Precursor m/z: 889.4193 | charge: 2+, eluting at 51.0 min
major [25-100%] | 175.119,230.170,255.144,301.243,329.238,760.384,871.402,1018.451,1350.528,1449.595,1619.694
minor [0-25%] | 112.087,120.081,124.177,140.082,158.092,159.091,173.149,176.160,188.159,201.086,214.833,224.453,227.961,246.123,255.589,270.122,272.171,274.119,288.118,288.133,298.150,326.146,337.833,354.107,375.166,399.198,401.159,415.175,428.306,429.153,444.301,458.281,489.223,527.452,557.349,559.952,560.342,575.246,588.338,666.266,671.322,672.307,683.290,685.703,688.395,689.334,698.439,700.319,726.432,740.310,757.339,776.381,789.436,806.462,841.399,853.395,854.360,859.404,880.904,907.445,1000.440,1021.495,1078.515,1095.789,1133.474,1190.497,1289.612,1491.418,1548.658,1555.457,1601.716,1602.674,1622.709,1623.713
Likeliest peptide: [+229.1629]-VVC[+57.0215]GDFNGPNGC[+57.0215]PR - secure, 99%
Modified residues: a TMT 6/10/11-plex tag on the N-terminus, carbamidomethylation on C3 and carbamidomethylation on C12
Formula: C71[13C]4H117N22[15N]O23S2
Calculated mass: 1776.8239 Da
Intensity explained: 59%
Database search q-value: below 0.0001
Source protein: Homeobox protein abdominal-A (abd-A, P29555)
Position in protein: 385-398
Measured neutral mass: 1776.824 Da
Fragment annotation: 175.119 -> y1 | 272.171 -> y2 | 489.223 -> y4 | 700.319 -> y6 | 757.339 -> y7 | 1018.451 -> y9 | 1133.474 -> y10 | 1190.497 -> y11 | 1350.528 -> y12 | 1449.595 -> y13 | 329.238 -> b1 | 428.306 -> b2 | 588.338 -> b3 | 760.384 -> b5 | 907.445 -> b6 | 1021.495 -> b7 | 1078.515 -> b8 | 1289.612 -> b10 | 158.092 -> y1-17 | 255.144 -> y2-17 | 415.175 -> y3-17 | 683.290 -> y6-17 | 740.310 -> y7-17 | 854.360 -> y8-17 | 301.243 -> a1 | 560.342 -> a3 | 880.904 -> precursor-17^2 | 326.146 -> int. GPNG | 429.153 -> int. PNGC[+57.0215] | 112.087 -> immonium R-17 | 120.081 -> immonium F | 230.170 -> cleaved tag

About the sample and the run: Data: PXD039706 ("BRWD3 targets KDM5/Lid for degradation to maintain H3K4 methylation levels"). Sample: Drosophila melanogaster. The sample: material: embryos; time: 18-24 h after egg laying; extract: anti-HA immunoprecipitation; mixed conditions: BRWD3-HA IP and Oregon-R control IP, 3 replicates each. Peptides were generated by digestion with trypsin. Measured on Orbitrap Fusion (HCD).